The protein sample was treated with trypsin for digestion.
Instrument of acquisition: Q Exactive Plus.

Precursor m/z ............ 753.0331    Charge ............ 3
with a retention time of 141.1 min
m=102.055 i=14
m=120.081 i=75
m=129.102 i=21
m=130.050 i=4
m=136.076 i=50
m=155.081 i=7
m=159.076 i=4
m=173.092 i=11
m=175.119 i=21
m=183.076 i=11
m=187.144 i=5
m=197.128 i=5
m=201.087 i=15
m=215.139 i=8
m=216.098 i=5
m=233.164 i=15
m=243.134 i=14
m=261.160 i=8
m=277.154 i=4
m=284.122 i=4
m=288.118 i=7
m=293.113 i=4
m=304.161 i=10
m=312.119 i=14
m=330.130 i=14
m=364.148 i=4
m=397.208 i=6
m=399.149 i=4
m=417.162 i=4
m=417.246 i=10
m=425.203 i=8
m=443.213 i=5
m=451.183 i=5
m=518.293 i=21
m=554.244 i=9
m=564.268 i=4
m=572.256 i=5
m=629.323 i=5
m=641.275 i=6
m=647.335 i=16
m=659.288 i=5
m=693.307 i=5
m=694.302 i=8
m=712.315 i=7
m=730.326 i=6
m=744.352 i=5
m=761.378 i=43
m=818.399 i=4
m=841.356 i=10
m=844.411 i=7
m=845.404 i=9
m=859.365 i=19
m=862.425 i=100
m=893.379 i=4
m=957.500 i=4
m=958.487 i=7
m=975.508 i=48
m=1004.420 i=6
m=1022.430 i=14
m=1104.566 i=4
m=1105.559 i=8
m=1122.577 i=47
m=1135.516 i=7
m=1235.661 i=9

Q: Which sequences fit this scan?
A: EAELESAEYLFITNETLER, probability 99%

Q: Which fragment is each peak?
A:
* 175.119 = y(1)+
* 304.161 = y(2)+
* 417.246 = y(3)+
* 518.293 = y(4)+
* 647.335 = y(5)+
* 761.378 = y(6)+
* 862.425 = y(7)+
* 975.508 = y(8)+
* 1122.577 = y(9)+
* 1235.661 = y(10)+
* 201.087 = b(2)+
* 330.130 = b(3)+
* 443.213 = b(4)+
* 572.256 = b(5)+
* 659.288 = b(6)+
* 730.326 = b(7)+
* 859.365 = b(8)+
* 1022.430 = b(9)+
* 1135.516 = b(10)+
* 629.323 = y(5)-H2O+
* 744.352 = y(6)-NH3+
* 844.411 = y(7)-H2O+
* 845.404 = y(7)-NH3+
* 957.500 = y(8)-H2O+
* 958.487 = y(8)-NH3+
* 1104.566 = y(9)-H2O+
* 1105.559 = y(9)-NH3+
* 183.076 = b(2)-H2O+
* 312.119 = b(3)-H2O+
* 425.203 = b(4)-H2O+
* 554.244 = b(5)-H2O+
* 641.275 = b(6)-H2O+
* 712.315 = b(7)-H2O+
* 841.356 = b(8)-H2O+
* 1004.420 = b(9)-H2O+
* 102.055 = a(1)+
* 173.092 = a(2)+
* 159.076 = internal SA
* 187.144 = internal IT-CO
* 197.128 = internal IT-H2O
* 215.139 = internal IT
* 216.098 = internal TN
* 233.164 = internal LF-CO
* 243.134 = internal EL
* 261.160 = internal LF
* 277.154 = internal YL
* 288.118 = internal ESA
* 293.113 = internal EY
* 364.148 = internal AEY
* 417.162 = internal ESAE
* 451.183 = internal SAEY
* 120.081 = Imm-F
* 136.076 = Imm-Y

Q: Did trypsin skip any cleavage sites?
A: None.

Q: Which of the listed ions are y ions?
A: y1, y2, y3, y4, y5, y6, y7, y8, y9 and y10.